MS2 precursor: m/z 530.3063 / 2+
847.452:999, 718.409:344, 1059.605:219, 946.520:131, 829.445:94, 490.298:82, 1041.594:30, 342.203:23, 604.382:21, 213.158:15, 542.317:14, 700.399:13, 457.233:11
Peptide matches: {"LVEDLK[hydroxyisobutyryl]TR": 0.90}
Calculated mass: 1058.5972 Da | Error: +0.8 ppm | Intensity explained: 97% | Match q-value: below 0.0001 | Observed mass: 1058.598 Da
Fragment ions: 213.158: b2 | 342.203: b3 | 457.233: b4 | 490.298: y3 | 700.399: y5-H2O | 718.409: y5 | 829.445: y6-H2O | 847.452: y6 | 946.520: y7 | 1059.605: p

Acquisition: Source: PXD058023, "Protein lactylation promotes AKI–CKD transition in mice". The sample analysed here came from Mus musculus. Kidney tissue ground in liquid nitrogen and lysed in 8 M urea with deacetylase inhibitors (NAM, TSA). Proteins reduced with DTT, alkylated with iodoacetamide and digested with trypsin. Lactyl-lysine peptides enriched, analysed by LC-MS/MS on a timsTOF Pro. Conditions of this sample: material: kidney. The proteins underwent trypsin digestion. The experiment used timsTOF Pro as its mass spectrometer. Fragment m/z values are singly charged equivalents where a charge could be assigned, and as recorded otherwise.